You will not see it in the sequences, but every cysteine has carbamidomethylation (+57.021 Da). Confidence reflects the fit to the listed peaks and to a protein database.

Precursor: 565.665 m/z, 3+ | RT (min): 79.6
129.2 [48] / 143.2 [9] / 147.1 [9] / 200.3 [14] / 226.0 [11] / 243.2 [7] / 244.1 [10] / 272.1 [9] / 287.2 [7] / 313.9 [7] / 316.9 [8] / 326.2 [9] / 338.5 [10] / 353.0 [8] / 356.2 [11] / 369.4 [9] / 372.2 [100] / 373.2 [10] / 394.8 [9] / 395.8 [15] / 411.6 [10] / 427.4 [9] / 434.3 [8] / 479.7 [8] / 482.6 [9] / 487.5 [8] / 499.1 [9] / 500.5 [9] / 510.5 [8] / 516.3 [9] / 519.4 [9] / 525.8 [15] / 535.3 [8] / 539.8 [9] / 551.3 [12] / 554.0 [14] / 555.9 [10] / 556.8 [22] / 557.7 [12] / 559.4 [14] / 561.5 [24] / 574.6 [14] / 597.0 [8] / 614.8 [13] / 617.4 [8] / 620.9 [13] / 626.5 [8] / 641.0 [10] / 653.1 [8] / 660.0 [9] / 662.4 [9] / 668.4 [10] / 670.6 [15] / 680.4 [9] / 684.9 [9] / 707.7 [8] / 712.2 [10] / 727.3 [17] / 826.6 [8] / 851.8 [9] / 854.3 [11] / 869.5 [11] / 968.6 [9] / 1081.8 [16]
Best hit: (carb)-AKLVAALDAALKDPGAK
Match probability: 40%
Neutral mass: 1693.973 Da
Assignments: y4 at 372.2, y1-H2O at 129.2, y15(2+) at 727.3, y14(2+) at 670.6, y13(2+) at 620.9, b3 at 356.2, b2-NH3 at 226.0, y5(2+) at 244.1, y4 13C at 373.2, b13(2+) at 662.4, y1 at 147.1, b2 at 243.2

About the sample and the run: The sample was taken from Methylorubrum extorquens PA1. Recorded for this sample: strain: PA1; material: bacterial cells; setting: in planta (Arabidopsis thaliana phyllosphere). Protein cleavage by trypsin. The peptide ions were fragmented by HCD; the mass spectrometer was Orbitrap Fusion. Low-resolution MS/MS; allow 0.5 m/z on fragment masses.